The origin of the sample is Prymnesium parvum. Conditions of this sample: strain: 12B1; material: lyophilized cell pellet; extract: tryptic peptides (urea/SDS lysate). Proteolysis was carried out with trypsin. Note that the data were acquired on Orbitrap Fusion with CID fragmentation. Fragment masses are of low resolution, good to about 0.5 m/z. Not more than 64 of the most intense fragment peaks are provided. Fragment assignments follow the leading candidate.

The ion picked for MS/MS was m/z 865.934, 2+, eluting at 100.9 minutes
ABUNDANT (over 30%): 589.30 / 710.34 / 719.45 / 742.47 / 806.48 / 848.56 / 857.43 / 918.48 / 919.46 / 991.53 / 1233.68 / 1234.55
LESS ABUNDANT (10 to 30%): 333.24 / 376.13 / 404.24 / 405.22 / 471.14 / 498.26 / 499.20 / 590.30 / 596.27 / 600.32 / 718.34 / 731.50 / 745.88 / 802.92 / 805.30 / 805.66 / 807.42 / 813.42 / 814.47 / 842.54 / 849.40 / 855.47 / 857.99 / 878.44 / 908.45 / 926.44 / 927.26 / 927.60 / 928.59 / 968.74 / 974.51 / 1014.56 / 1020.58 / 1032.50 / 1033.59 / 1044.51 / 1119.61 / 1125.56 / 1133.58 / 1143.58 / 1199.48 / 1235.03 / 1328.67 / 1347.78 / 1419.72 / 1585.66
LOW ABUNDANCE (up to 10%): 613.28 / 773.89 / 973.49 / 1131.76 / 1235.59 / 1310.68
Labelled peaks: 333.24 y2, 404.24 y3, 589.30 y6, 718.34 y7, 805.30 y8, 918.48 y9, 1233.68 y12, 498.26 b5, 613.28 b6, 813.42 b8, 926.44 b9, 1199.48 b12, 1014.56 y10-NH3, 1328.67 y13-H2O, 596.27 b6-NH3, 908.45 b9-H2O, 1125.56 b11-NH3, 1310.68 b14-NH3, 814.47 b8 isotope
Proposed peptide: GQQAIDSLLSEGGAAWK
Certainty: confident, 99%
Other contenders: none close
PTMs: none
Intensity explained: 26%
Bonds covered: 9 of 16
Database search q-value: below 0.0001
Protein: Uncharacterized protein (AB1Y20_005519, A0AB34J7G5)
Residues: 41-57
Precursor neutral mass: 1729.853 Da